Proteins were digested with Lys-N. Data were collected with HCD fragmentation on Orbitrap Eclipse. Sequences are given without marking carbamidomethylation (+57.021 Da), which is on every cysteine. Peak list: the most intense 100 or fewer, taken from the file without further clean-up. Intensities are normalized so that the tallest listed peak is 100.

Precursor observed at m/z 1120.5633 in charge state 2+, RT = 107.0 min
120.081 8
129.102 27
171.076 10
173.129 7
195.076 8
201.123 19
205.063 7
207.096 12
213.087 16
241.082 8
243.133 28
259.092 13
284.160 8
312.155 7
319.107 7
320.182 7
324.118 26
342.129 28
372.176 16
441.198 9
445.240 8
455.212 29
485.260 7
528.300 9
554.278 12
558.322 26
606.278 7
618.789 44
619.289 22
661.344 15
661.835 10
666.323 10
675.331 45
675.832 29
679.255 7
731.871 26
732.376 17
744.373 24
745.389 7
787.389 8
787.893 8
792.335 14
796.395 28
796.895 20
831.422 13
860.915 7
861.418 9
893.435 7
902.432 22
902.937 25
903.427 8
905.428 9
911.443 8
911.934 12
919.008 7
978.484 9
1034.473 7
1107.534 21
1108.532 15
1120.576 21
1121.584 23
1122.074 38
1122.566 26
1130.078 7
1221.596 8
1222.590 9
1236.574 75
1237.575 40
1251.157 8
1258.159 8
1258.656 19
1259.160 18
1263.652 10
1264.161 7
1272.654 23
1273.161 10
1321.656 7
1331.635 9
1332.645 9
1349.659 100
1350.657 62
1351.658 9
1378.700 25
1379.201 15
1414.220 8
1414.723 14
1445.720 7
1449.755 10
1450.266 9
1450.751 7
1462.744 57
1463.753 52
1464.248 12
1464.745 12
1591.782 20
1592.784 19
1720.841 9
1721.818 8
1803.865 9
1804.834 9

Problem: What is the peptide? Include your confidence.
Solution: KTSQIGESFEEILEETVIST
Posterior probability: 99%

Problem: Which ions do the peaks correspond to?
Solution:
* 207.10 = y2
* 320.18 = y3
* 445.24 = b4
* 558.32 = b5
* 831.42 = b8
* 978.48 = b9
* 1107.53 = b10
* 554.28 = b10^2+
* 1236.57 = b11
* 618.79 = b11^2+
* 1349.66 = b12
* 675.33 = b12^2+
* 1462.74 = b13
* 731.87 = b13^2+
* 1591.78 = b14
* 796.40 = b14^2+
* 1720.84 = b15
* 860.92 = b15^2+
* 911.44 = b16^2+
* 1331.64 = b12-H2O
* 666.32 = b12-H2O^2+
* 1445.72 = b13-NH3
* 787.39 = b14-H2O^2+
* 1803.87 = b16-H2O
* 1804.83 = b16-NH3
* 902.43 = b16-H2O^2+
* 1321.66 = a12
* 173.13 = TV-CO internal
* 201.12 = TV internal
* 241.08 = EE-H2O internal
* 243.13 = EI internal
* 259.09 = EE internal
* 372.18 = EEI internal
* 485.26 = EEIL internal
* 120.08 = immonium F
* 619.29 = b11^2+ 13C
* 675.83 = b12^2+ 13C
* 732.38 = b13^2+ 13C
* 787.89 = b14-H2O^2+ 13C
* 796.90 = b14^2+ 13C
* 861.42 = b15^2+ 13C
* 902.94 = b16-H2O^2+ 13C
* 1108.53 = b10 13C
* 1237.58 = b11 13C
* 1332.65 = b12-H2O 13C
* 1350.66 = b12 13C
* 1351.66 = b12 13C2
* 1463.75 = b13 13C
* 1464.75 = b13 13C2
* 1592.78 = b14 13C

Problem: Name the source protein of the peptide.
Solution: Alpha-internexin (INA, Q16352), residues 462 to 481.

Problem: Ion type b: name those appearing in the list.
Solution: b4, b5, b8, b9, b10, b11, b12, b13, b14, b15 and b16.

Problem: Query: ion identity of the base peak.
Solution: m/z 1349.659, ion b12, the first 12 residues (KTSQIGESFEEI), charge 1+.